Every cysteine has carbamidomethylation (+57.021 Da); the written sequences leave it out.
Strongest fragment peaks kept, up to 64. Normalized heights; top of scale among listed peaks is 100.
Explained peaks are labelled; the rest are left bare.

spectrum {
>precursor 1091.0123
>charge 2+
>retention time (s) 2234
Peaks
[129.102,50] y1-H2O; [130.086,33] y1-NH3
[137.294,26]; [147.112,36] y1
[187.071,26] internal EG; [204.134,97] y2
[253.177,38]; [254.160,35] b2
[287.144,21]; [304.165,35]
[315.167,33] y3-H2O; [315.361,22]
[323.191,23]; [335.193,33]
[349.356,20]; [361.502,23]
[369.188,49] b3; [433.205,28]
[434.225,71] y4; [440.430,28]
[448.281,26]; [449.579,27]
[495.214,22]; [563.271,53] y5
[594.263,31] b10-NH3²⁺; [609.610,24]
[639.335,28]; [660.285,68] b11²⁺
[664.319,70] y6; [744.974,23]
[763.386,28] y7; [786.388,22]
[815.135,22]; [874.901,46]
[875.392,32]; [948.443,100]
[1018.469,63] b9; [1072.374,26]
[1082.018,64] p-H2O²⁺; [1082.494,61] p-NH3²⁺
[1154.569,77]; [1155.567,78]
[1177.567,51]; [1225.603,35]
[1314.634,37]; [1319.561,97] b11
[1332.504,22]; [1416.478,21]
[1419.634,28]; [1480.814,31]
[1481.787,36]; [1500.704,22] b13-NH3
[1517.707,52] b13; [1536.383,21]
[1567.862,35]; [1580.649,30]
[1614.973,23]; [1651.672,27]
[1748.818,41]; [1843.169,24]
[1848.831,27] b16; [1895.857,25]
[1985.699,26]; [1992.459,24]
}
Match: RPDFSETGQWDVVTETEGK
Assignment confidence: confident
Modifications: none; Elemental formula: C94H141N25O35; Monoisotopic mass: 2180.0022 Da

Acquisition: The sample: run type: standard. Precursor fragmentation: HCD. These are synthetic peptides, not a digest.